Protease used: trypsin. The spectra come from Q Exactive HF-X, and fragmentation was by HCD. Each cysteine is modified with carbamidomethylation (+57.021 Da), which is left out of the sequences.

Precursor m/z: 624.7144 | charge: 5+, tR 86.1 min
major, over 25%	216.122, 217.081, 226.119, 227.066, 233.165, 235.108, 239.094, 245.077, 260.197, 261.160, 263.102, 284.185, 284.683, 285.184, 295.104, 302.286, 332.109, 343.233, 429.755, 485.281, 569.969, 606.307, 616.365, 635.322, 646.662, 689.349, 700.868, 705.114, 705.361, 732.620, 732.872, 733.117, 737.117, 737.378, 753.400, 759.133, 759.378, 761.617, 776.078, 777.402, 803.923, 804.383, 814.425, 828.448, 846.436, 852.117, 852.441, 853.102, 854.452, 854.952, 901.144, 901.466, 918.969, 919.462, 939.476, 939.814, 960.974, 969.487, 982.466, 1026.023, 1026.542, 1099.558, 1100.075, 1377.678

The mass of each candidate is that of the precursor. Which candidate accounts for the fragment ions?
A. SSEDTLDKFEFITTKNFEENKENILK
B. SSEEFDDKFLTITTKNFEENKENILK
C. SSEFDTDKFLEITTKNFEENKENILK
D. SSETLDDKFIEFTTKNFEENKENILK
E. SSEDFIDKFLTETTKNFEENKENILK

The answer is SSEDFIDKFLTETTKNFEENKENILK, option E.

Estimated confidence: 99%
Fragment annotation: y2 +LK (260.197), y5 +ENI (616.365), y7++ +NK (429.755), y11 (1377.678), y11++ (689.349), y12++ +K (753.400), y13++ +T (803.923), y14++ +T (854.452), y14+++ (569.969), y15++ +E (918.969), y16++ +T (969.487), y16+++ (646.662), y17++ +L (1026.023), y18++ +F (1099.558), y19+++ +K (776.078), y20+++ +D (814.425), y21+++ +I (852.117), y22+++ +F (901.144), y23+++ +D (939.476), y8-H2O++ (485.281), y16-NH3++ (960.974), internal SED (332.109), y14++ isotope (854.952), y23+++ isotope (939.814)